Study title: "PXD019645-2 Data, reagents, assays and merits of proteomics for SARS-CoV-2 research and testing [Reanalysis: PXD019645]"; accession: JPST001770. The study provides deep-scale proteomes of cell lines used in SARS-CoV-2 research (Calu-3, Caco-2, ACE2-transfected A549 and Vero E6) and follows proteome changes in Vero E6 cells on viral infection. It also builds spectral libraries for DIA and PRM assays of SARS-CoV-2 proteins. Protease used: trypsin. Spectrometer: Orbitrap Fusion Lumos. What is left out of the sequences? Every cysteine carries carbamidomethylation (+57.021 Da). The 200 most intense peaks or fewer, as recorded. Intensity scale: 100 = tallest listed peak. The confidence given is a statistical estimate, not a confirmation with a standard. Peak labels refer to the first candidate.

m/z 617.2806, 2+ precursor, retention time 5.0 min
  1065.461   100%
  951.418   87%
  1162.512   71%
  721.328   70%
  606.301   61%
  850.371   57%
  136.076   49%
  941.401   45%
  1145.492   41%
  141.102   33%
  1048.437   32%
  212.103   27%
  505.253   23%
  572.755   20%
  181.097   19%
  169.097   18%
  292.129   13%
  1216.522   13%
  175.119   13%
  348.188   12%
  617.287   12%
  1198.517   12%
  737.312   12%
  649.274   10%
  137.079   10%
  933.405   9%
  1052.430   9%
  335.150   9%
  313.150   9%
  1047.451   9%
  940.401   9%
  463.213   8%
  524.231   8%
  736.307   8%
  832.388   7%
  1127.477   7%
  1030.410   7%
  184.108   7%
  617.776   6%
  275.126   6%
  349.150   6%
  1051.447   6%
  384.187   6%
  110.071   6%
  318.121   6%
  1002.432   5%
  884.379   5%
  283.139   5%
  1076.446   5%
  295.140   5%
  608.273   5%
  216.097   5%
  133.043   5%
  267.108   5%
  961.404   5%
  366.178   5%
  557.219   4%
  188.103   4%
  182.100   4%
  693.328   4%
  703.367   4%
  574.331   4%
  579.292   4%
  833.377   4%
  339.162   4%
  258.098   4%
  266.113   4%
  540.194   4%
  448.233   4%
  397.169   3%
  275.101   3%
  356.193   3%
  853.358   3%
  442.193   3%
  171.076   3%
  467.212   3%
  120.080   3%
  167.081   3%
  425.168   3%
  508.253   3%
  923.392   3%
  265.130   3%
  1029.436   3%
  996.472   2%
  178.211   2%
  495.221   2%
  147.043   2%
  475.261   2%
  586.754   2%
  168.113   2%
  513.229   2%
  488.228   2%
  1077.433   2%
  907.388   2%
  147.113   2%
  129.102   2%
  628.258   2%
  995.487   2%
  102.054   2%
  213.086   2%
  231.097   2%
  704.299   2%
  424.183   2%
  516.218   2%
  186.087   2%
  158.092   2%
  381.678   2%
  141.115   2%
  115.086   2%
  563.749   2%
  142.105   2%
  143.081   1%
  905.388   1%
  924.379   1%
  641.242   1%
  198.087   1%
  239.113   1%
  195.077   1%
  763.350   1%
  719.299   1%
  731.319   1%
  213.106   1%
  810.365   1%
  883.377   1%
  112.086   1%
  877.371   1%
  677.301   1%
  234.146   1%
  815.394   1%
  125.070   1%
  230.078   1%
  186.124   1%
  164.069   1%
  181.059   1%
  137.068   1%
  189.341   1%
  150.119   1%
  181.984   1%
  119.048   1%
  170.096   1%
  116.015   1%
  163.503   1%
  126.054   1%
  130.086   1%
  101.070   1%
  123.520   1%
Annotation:
102.054 → imm(E)
112.086 → imm(R-17)
133.043 → imm(C(cam))
141.102 → a2
142.105 → a2 13C
158.092 → y1-17
169.097 → b2
175.119 → y1
184.108 → internal-PN-28
188.103 → internal-NT-28
198.087 → internal-NT-18
212.103 → internal-PN
213.086 → internal-TE-18
213.106 → internal-PN 13C
216.097 → internal-NT
231.097 → internal-TE
265.130 → b3-18
266.113 → b3-17
283.139 → b3
295.140 → y5-17^2
313.150 → internal-PNT
318.121 → y2-17
335.150 → y2
356.193 → a4
366.178 → b4-18
384.187 → b4
442.193 → internal-PNTE
448.233 → y3
467.212 → y8-18^2
488.228 → y4-17
495.221 → b5-18
505.253 → y4
513.229 → b5
524.231 → y9-18^2
557.219 → internal-PNTED
572.755 → y10-18^2
606.301 → y5
608.273 → parent-18^2
628.258 → b6
704.299 → y6-17
721.328 → y6
850.371 → y7
933.405 → y8-18
951.418 → y8
1047.451 → y9-18
1048.437 → y9-17
1065.461 → y9
1145.492 → y10-17
1162.512 → y10
Proposed peptide: APNTEDTGLCR (almost certain)
Chemical formula: C48H80N16O20S
Calculated mass: 1232.5456 Da
Precursor error: +0.9 ppm
Explained intensity: 64%
Backbone bonds with an ion: 10 of 10
Observed mass: 1232.547 Da
Order not fixed by the main ion series: none
Probable second peptide in the scan: YQGFSGEDGGSK, 2+, precursor 616.27. Ions: y1 147.113, y2 234.146, b2 292.129, y4 348.188, b3 349.150, y5 463.213, y7 649.274, y8 736.307, y9 883.377, y10 940.401